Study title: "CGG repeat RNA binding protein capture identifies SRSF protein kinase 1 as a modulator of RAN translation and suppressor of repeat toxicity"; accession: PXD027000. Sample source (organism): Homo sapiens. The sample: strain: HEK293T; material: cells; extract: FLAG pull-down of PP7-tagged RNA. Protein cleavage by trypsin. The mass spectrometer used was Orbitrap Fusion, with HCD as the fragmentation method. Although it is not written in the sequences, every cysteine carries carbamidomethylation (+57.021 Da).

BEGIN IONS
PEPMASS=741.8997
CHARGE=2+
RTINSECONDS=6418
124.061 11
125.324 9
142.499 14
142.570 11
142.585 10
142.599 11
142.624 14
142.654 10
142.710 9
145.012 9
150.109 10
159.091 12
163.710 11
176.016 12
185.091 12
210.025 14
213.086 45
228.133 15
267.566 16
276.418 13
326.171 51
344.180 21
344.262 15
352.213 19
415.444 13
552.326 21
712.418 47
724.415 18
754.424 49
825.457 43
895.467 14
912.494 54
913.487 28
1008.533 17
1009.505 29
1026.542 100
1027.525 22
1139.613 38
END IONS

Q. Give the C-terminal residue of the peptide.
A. K = lysine.

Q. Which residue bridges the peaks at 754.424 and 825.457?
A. The gap comes to 71.033. The residue that fits is alanine (A), residue mass 71.037.

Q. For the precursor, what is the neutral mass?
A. Mass (neutral) 1481.785 Da, computed as (m/z − 1.00728) × 2.

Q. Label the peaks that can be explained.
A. y3 (352.213), y5 (552.326), y7 (754.424), y8 (825.457), y9 (912.494), y10 (1026.542), y11 (1139.613), b3 (344.180), y9-NH3 (895.467), y10-H2O (1008.533), y10-NH3 (1009.505), b2-H2O (213.086), b3-H2O (326.171), int LN (228.133)

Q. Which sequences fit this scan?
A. ETLLNSATTSLNSK[+4.0251], 0.99